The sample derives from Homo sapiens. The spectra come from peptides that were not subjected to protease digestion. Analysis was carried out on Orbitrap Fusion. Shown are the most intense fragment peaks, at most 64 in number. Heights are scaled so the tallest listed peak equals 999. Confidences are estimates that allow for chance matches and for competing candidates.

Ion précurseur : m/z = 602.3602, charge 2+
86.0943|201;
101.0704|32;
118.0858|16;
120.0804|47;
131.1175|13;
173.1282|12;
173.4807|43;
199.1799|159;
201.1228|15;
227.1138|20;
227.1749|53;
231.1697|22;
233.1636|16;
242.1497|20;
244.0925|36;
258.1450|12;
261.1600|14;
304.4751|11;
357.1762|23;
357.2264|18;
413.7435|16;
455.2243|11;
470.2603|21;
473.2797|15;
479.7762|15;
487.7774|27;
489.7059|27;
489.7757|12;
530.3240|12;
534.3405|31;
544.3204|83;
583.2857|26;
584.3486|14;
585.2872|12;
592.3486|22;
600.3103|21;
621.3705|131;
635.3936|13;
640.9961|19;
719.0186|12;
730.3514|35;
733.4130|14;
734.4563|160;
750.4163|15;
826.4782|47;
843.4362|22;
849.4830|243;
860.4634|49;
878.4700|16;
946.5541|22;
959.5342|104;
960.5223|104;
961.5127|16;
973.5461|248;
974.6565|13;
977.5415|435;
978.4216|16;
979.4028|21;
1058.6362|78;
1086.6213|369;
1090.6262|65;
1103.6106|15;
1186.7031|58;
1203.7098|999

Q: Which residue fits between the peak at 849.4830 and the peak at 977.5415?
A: Measured gap 128.0585 versus residue mass 128.0586: a match to glutamine (Q).

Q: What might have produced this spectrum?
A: ILQDLSRFLV (firm)

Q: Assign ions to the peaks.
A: 86.0943: immonium L/I, 101.0704: immonium Q, 118.0858: y1, 120.0804: immonium F, 173.1282: int LS-CO, 199.1799: a2, 201.1228: int LS, 227.1749: b2, 231.1697: y2, 233.1636: int FL-CO, 242.1497: int LQ, 244.0925: int QD, 261.1600: int FL, 357.1762: int LQD, 357.2264: int LSR, 413.7435: b7++, 470.2603: b4, 534.3405: y4, 621.3705: y5, 734.4563: y6, 826.4782: b7, 849.4830: y7, 959.5342: y8-H2O, 960.5223: y8-NH3, 973.5461: b8, 977.5415: y8, 1058.6362: a9, 1086.6213: b9, 1090.6262: y9, 1203.7098: prec